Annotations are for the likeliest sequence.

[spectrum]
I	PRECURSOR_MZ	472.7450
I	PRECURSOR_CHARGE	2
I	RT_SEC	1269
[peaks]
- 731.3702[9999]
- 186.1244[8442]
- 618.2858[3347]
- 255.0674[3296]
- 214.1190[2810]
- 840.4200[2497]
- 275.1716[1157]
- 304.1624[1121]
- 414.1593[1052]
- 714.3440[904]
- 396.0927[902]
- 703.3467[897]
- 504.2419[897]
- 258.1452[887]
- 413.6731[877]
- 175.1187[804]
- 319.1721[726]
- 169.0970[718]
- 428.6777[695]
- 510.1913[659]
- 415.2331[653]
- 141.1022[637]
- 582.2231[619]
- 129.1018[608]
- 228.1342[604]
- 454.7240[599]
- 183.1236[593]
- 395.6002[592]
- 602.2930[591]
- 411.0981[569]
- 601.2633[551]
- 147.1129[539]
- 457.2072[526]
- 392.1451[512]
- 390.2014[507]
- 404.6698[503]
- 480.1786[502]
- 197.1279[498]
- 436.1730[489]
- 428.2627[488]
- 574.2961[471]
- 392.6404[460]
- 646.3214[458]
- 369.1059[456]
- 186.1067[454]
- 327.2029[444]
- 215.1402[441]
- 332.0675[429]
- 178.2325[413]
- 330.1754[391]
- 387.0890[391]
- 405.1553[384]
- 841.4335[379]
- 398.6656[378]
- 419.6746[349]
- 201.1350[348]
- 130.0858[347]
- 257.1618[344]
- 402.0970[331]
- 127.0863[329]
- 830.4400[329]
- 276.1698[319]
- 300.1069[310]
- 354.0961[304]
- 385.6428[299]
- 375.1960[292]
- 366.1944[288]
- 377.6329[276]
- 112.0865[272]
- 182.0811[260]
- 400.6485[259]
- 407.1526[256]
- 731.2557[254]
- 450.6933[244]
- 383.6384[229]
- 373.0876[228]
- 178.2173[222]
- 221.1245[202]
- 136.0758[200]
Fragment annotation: y1 +K (147.1129); y2 +Q (275.1716); y3 +D (390.2014); y4 +N (504.2419); y5 +N (618.2858); y6 +L (731.3702); y7 +V (830.4400); b2 +NV (214.1190); b3 +L (327.2029); y1-H2O (129.1018); y1-NH3 (130.0858); y2-H2O (257.1618); y2-NH3 (258.1452); y5-NH3 (601.2633); y6-NH3 (714.3440); a2 (186.1244); internal-LN (228.1342); internal-LNND (457.2072)
Proposed sequence: NVLNNDQK
Est. probability: 0.99
Molecular formula: C38H65N13O15
Calculated mass: 943.4723 Da
Precursor mass error: +3.3 ppm
Bond coverage: 7 of 7
Observed mass: 943.475 Da
Order not fixed by the main ion series: none

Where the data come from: Cleaved with trypsin. For these measurements the instrument was Orbitrap Fusion Lumos and fragmentation was done by HCD.